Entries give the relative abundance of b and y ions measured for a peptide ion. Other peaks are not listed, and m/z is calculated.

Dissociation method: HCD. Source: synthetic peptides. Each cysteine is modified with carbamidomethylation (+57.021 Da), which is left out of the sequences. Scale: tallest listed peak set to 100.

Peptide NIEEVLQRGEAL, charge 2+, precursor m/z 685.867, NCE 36
132.10: 9 (y_1)
203.14: 10 (y_2)
228.13: 43 (b_2)
357.18: 20 (b_3)
486.22: 13 (b_4)
545.30: 16 (y_5)
585.29: 4 (b_5)
673.36: 32 (y_6)
786.45: 57 (y_7)
885.52: 45 (y_8)
982.53: 3 (b_8)
1014.56: 49 (y_9)
1039.55: 2 (b_9)
1143.60: 100 (y_10)
1168.60: 7 (b_10)
1256.68: 1 (y_11)

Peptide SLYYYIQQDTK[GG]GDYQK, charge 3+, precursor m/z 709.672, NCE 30
147.11: 50 (y_1)
201.12: 100 (b_2)
275.17: 11 (y_2)
364.19: 43 (b_3)
438.23: 14 (y_3)
477.24: 9 (y_7++)
553.26: 11 (y_4)
598.78: 8 (y_9++)
610.28: 54 (y_5)
662.81: 24 (y_10++)
719.35: 34 (y_11++)
800.88: 52 (y_12++)
803.40: 14 (b_6)
852.42: 21 (y_6)
882.42: 18 (y_13++)
953.47: 28 (y_7)
963.95: 16 (y_14++)
1068.50: 42 (y_8)
1196.55: 36 (y_9)
1324.61: 21 (y_10)

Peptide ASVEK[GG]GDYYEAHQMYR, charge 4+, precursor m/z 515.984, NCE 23
159.08: 26 (b_2)
175.12: 2 (y_1)
258.14: 4 (b_3)
299.14: 2 (y_4++)
315.17: 4 (b_5++)
366.50: 4 (y_8+++)
387.19: 4 (b_4)
401.19: 3 (b_7++)
403.19: 13 (y_6++)
420.85: 8 (y_9+++)
467.71: 25 (y_7++)
469.22: 5 (y_3)
482.72: 3 (b_8++)
549.25: 61 (y_8++)
558.92: 24 (y_12+++)
597.28: 9 (y_4)
601.93: 41 (y_13+++)
630.78: 42 (y_9++)
634.95: 100 (y_14+++)
663.96: 53 (y_15+++)
664.29: 57 (b_11++)
688.29: 15 (y_10++)
716.80: 43 (y_11++)
801.37: 7 (b_7)
805.38: 4 (y_6)
837.87: 9 (y_12++)
902.39: 5 (y_13++)
964.44: 3 (b_8)

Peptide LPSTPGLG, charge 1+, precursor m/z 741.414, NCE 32
189.12: 6 (y_2)
211.14: 12 (b_2)
246.14: 4 (y_3)
298.18: 5 (b_3)
343.20: 100 (y_4)
399.22: 20 (b_4)
444.25: 14 (y_5)
553.30: 7 (b_6)
628.33: 10 (y_7)
666.38: 3 (b_7)

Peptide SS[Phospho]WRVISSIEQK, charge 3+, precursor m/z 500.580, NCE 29
147.11: 18 (y_1)
255.04: 5 (b_2)
259.15: 4 (y_4++)
275.17: 22 (y_2)
299.11: 4 (b_4++)
346.18: 6 (y_6++)
348.65: 4 (b_5++)
404.21: 22 (y_3)
517.30: 20 (y_4)
530.31: 6 (y_9++)
597.22: 7 (b_4)
604.33: 35 (y_5)
623.35: 26 (y_10++)
691.36: 100 (y_6)
696.29: 22 (b_5)
804.45: 9 (y_7)